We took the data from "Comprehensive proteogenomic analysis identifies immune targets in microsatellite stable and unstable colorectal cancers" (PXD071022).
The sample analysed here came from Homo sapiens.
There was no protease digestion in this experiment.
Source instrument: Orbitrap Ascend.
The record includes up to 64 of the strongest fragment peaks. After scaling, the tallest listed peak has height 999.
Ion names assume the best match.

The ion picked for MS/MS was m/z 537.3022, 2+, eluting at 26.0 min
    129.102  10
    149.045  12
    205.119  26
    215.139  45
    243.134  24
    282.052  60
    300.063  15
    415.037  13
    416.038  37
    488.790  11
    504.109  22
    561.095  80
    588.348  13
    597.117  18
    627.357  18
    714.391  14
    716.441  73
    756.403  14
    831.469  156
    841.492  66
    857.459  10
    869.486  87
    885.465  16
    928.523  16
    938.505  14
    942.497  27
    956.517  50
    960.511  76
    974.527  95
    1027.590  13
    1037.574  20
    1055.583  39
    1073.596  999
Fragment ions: 205.12 (y(2)); 588.35 (y(5)); 716.44 (y(6)); 831.47 (y(7)); 960.51 (y(8)); 243.13 (b(2)); 869.49 (b(7)); 956.52 (b(8)); 942.50 (y(8)-H2O); 938.51 (b(8)-H2O); 215.14 (a(2)); 841.49 (a(7)); 928.52 (a(8)); 1073.60 (precursor)
Call: LEDKRQVSV
Conf.: almost certain, 99%
Theoretical neutral mass: 1072.5877 Da; Precursor error: +2.0 ppm; Explained intensity: 76%; Bond coverage: 6 of 8; Taxon: Homo sapiens; Precursor neutral mass: 1072.590 Da; Residues the ladder does not order: R5-V7